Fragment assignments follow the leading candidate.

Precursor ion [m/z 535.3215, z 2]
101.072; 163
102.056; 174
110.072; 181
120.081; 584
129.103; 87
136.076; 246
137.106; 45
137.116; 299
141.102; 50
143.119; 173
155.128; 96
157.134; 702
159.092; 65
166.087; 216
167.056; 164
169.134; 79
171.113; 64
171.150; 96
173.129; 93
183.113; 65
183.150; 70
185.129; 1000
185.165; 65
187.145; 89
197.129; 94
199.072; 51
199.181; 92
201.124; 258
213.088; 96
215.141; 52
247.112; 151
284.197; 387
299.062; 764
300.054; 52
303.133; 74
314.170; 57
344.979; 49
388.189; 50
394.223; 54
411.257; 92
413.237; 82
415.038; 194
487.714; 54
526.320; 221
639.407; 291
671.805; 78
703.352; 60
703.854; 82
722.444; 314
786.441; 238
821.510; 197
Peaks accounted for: y3 = 413.237, y4 = 526.320, y5 = 639.407, b2 = 185.129, b3 = 284.197, b7 = 786.441, y6-CH4SO = 722.444, y7-CH4SO = 821.510, a2 = 157.134, immonium E = 102.056
Peptide: ALVM(ox)LLEVR(+10) - 0.99
Modifications: oxidation on M4 and a heavy SILAC label on R9
Chemical formula: C41[13C]6H86N8[15N]4O13S
Monoisotopic mass: 1068.6241 Da
Precursor mass error: +4.1 ppm
Explained intensity: 40%
Backbone bonds with an ion: 6 of 8
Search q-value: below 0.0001
Neutral mass: 1068.628 Da

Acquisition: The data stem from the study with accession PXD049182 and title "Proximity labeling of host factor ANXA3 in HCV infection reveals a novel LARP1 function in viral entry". Experimental condition: organism: Homo sapiens; hepatitis C virus; strain: Huh7.5; material: cell lysate streptavidin pull-down; extract: biotinylated proteins, streptavidin enrichment, in-gel trypsin digest. The digesting enzyme was trypsin. How were the spectra acquired? On Q Exactive, using HCD.